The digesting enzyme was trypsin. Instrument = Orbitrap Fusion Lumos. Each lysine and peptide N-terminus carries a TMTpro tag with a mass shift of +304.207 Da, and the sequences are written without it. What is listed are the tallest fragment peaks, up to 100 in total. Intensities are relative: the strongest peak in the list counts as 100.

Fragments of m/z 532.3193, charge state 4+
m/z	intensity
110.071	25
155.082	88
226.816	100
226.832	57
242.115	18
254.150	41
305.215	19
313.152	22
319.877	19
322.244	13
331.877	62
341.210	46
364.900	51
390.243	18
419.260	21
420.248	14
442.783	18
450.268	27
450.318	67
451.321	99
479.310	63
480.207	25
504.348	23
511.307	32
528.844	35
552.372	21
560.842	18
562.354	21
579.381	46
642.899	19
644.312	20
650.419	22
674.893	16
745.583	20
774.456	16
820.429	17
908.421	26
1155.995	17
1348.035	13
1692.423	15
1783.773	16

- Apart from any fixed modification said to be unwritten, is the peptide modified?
  Yes; oxidation on M1.

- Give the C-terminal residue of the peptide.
  That is lysine (K).

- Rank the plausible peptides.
  M[+15.9949]KHVVEQAQK
Certainty: near certain, 99%

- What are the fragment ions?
    451.321 y1+
  579.381 y2+
  650.419 y3+
  442.783 b2++
  511.307 b3++
  341.210 b3+++
  560.842 b4++
  674.893 b6++
  450.268 b6+++
  774.456 b8++
  562.354 y2-NH3+
  110.071 H immonium
  305.215 intact tag

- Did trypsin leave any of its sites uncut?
  1 skipped, after K2.